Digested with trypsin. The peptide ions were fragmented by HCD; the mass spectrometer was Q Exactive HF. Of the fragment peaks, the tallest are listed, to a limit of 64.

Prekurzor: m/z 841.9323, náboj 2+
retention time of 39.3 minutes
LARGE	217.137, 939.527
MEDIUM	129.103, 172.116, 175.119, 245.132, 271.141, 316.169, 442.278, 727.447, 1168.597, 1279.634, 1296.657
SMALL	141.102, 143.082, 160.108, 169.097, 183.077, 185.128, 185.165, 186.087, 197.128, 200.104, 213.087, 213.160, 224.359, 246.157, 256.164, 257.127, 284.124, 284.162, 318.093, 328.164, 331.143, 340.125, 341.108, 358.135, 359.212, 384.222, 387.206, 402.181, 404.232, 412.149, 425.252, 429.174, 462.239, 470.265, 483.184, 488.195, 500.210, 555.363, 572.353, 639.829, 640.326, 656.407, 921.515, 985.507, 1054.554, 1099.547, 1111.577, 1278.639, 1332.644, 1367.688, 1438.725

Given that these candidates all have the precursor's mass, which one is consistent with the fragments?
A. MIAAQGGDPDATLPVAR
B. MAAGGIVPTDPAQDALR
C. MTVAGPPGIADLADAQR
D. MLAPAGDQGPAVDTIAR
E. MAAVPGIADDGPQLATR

The answer is A.

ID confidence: secure, 99%
What each peak is:
175.119	y1
246.157	y2
442.278	y4
555.363	y5
656.407	y6
727.447	y7
939.527	y9
470.265	y9^2+
1054.554	y10
1111.577	y11
1168.597	y12
1296.657	y13
1367.688	y14
1438.725	y15
245.132	b2
316.169	b3
387.206	b4
425.252	y4-NH3
921.515	y9-H2O
1278.639	y13-H2O
1279.634	y13-NH3
639.829	y13-H2O^2+
217.137	a2
359.212	a4
143.082	int. AA
185.128	int. IA
186.087	int. QG
197.128	int. PV
200.104	int. AQ
213.087	int. DP
256.164	int. IAA
257.127	int. AQG
271.141	int. AAQ
284.124	int. PDA
328.164	int. AAQG
358.135	int. QGGD
384.222	int. IAAQ
640.326	y13-H2O^2+ isotope